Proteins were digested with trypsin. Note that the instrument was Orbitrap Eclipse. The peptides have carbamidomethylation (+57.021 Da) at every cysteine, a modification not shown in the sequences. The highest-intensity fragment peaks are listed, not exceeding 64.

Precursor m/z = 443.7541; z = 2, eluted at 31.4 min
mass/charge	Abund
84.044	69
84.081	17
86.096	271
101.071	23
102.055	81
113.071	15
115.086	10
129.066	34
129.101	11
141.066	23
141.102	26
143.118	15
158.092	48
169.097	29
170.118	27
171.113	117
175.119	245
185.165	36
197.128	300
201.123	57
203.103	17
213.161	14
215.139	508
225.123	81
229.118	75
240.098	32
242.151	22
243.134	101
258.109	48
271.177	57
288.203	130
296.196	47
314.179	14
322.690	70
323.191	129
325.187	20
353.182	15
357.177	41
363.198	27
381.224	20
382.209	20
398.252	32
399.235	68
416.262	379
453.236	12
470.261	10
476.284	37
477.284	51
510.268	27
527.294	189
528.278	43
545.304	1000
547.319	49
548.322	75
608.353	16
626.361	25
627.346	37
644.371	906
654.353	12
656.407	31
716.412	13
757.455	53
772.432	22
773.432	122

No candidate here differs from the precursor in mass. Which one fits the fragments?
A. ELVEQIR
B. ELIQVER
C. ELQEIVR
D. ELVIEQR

A
A count of matched b and y ions gives 8 for A, 5 for B, 5 for C and 6 for D.

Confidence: high
Fragment annotation: y1 = 175.119; y2 = 288.203; y3 = 416.262; y4 = 545.304; y5 = 644.371; y5 2+ = 322.690; y6 = 757.455; b2 = 243.134; y1-NH3 = 158.092; y2-NH3 = 271.177; y3-H2O = 398.252; y3-NH3 = 399.235; y4-H2O = 527.294; y4-NH3 = 528.278; y5-H2O = 626.361; y5-NH3 = 627.346; y5-NH3 2+ = 314.179; b2-H2O = 225.123; b4-H2O = 453.236; a1 = 102.055; a2 = 215.139; int(LV-CO) = 185.165; int(VE-CO) = 201.123; int(LV) = 213.161; int(VE) = 229.118; int(EQ-H2O) = 240.098; int(QI) = 242.151; int(EQ) = 258.109; int(VEQ) = 357.177; int(LVEQ) = 470.261; E-H2O immonium = 84.044; L/I immonium = 86.096; Q immonium = 101.071